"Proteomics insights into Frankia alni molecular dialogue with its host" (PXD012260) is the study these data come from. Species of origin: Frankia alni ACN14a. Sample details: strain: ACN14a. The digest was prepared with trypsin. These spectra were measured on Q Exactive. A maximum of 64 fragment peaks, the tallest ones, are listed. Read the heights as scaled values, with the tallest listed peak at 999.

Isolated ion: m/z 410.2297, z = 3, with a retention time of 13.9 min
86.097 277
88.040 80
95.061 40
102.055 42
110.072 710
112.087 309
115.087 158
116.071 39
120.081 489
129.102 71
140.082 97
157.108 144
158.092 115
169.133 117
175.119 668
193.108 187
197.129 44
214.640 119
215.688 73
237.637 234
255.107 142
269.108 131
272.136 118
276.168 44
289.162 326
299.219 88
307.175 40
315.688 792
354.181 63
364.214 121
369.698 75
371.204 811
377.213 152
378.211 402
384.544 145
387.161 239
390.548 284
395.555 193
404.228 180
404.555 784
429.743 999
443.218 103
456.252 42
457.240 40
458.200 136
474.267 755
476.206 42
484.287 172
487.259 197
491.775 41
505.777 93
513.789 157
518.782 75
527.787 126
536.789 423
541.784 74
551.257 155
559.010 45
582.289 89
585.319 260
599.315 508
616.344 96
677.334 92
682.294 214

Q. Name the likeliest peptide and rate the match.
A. RVDLDRPTTR
Confidence: 99%
Alternatives: none close

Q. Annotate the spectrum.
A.
imm(L/I) 86.097
imm(D) 88.040
imm(R-17) 112.087
b2-17^2 120.081
y1-18 157.108
y1-17 158.092
y1 175.119
y4^2 237.637
internal DR 272.136
y2 276.168
y5-17^2 307.175
y5^2 315.688
b3-17 354.181
b6-17^2 369.698
b3 371.204
y3 377.213
b6^2 378.211
precursor-18^3 404.228
precursor-17^3 404.555
y7^2 429.743
y4-18 456.252
y4-17 457.240
y4 474.267
b4 484.287
y8^2 487.259
b9-18^2 518.782
b9^2 527.787
y9^2 536.789
b5-17 582.289
b5 599.315

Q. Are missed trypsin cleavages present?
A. 1 found, after R1.

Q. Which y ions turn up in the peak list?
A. y1, y2, y3, y4, y5, y7, y8 and y9.

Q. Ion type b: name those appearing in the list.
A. b3, b4, b5, b6 and b9.